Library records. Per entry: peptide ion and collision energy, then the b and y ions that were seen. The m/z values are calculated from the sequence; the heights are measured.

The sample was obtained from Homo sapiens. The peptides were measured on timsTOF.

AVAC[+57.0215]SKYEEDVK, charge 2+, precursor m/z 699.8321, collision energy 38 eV
(246.181,80) = y2
(361.208,96) = y3
(617.308,53) = b6
(619.293,98) = y5
(909.413,20) = b8
(910.452,61) = y7
(997.484,100) = y8
(1153.483,69) = b10
(1157.514,10) = y9
(1228.551,69) = y10
(1252.551,12) = b11

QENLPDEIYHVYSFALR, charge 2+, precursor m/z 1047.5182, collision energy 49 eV
(258.108,57) = b2
(359.240,55) = y3
(372.151,96) = b3
(485.235,89) = b4
(582.288,43) = b5
(697.315,67) = b6
(756.404,100) = y6
(855.472,75) = y7
(939.442,41) = b8
(992.531,38) = y8
(1102.505,23) = b9
(1268.679,66) = y10

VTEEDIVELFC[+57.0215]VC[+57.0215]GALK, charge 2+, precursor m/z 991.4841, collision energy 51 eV
(330.166,87) = b3
(331.234,55) = y3
(388.255,85) = y4
(459.209,93) = b4
(548.286,97) = y5
(574.235,100) = b5
(647.354,83) = y6
(687.320,72) = b6
(786.388,77) = b7
(807.385,67) = y7
(915.431,13) = b8
(954.454,53) = y8
(1028.515,56) = b9
(1067.538,57) = y9
(1196.580,66) = y10

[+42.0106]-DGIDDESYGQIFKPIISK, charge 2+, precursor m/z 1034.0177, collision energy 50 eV
(234.145,100) = y2
(347.229,72) = y3
(460.313,22) = y4
(557.366,73) = y5
(685.461,80) = y6
(832.529,50) = y7
(945.613,41) = y8
(1073.672,59) = y9
(1130.693,41) = y10
(1235.506,8) = b11
(1293.757,28) = y11
(1380.789,59) = y12

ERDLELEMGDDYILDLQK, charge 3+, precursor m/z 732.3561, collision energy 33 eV
(275.171,46) = y2
(365.229,98) = y6++
(378.698,50) = b6++
(388.255,38) = y3
(446.761,43) = y7++
(503.282,23) = y4
(504.274,38) = y8++
(514.262,41) = b4
(616.366,68) = y5
(643.305,43) = b5
(652.277,100) = b11++
(655.818,43) = y11++
(729.451,49) = y6
(756.389,44) = b6
(790.351,51) = b13++
(885.431,73) = b7
(892.514,34) = y7
(1007.541,5) = y8
(1016.472,29) = b8
(1033.509,21) = y17++
(1073.493,36) = b9
(1122.568,30) = y9
(1179.589,43) = y10
(1303.547,15) = b11
(1466.610,20) = b12

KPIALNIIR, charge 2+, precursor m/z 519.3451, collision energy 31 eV
(175.119,37) = y1
(288.203,20) = y2
(339.239,23) = b3
(401.287,25) = y3
(410.276,16) = b4
(515.330,72) = y4
(523.360,24) = b5
(628.414,41) = y5
(637.403,20) = b6
(699.451,62) = y6
(750.487,22) = b7
(812.535,97) = y7
(863.571,7) = b8
(909.588,100) = y8

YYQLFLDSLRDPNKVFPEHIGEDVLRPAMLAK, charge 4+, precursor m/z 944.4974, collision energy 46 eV
(331.234,14) = y3
(455.193,48) = b3
(462.274,10) = y4
(568.277,30) = b4
(630.364,54) = y6
(706.900,88) = y13++
(715.345,42) = b5
(775.430,87) = y14++
(888.477,100) = y16++
(943.456,57) = b7
(962.011,51) = y17++
(1000.517,46) = b16++
(1011.546,24) = y18++
(1075.593,80) = y19++
(1113.645,49) = y10
(1132.615,35) = y20++
(1299.673,63) = b10